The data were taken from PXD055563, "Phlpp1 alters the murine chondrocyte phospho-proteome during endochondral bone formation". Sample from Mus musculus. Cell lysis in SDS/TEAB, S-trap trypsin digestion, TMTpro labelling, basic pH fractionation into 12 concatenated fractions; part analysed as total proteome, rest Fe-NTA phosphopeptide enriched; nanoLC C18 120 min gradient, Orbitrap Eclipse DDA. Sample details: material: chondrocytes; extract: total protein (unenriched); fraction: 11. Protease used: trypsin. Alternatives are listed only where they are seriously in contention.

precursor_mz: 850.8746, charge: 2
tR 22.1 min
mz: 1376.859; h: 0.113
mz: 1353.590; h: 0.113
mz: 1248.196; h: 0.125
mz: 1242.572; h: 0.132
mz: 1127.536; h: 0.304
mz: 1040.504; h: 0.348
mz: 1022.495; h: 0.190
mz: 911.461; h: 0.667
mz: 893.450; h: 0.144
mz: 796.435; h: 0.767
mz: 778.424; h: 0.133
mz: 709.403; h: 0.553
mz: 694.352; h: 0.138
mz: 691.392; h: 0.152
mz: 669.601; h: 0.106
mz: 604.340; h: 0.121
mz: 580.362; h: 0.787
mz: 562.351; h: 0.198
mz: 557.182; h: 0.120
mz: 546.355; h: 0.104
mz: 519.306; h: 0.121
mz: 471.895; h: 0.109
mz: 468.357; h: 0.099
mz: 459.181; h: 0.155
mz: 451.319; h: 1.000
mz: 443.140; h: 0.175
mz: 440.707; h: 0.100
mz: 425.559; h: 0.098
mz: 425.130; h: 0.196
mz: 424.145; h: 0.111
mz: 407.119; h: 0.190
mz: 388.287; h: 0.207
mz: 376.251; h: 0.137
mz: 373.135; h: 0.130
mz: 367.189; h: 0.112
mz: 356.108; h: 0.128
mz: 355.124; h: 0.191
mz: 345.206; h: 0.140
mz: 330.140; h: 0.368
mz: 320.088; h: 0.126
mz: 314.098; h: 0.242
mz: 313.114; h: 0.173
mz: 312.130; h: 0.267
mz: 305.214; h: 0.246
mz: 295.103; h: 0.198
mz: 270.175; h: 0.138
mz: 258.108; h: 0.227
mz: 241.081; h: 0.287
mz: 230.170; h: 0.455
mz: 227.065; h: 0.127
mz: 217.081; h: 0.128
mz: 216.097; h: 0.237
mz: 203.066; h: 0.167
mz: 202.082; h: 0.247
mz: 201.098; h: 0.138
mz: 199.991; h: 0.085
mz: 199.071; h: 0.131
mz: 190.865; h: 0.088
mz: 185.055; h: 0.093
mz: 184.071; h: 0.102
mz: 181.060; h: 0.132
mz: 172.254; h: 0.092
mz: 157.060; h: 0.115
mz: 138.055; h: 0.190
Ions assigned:
- 451.319: y1
- 580.362: y2
- 709.403: y3
- 796.435: y4
- 911.461: y5
- 1040.504: y6
- 1127.536: y7
- 1242.572: y8
- 202.082: b2
- 330.140: b3
- 459.181: b4
- 562.351: y2-H2O
- 691.392: y3-H2O
- 778.424: y4-H2O
- 893.450: y5-H2O
- 1022.495: y6-H2O
- 1353.590: y9-H2O
- 184.071: b2-H2O
- 185.055: b2-NH3
- 312.130: b3-H2O
- 313.114: b3-NH3
- 557.182: b5-NH3
- 199.071: SE-H2O internal
- 203.066: DS internal
- 216.097: SQ internal
- 217.081: SE internal
- 258.108: QE internal
- 355.124: QED-H2O internal
- 373.135: QED internal
- 305.214: cleaved tag
Candidate peptides:
* NSQEDSEDSEEK(+304.21) [almost certain, 99%]
PTMs: a TMTpro tag on K12
Theoretical neutral mass: 1699.7345 Da
Share of listed intensity explained: 63%
Cleavages seen: 10 of 11
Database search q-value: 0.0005
Species: Mus musculus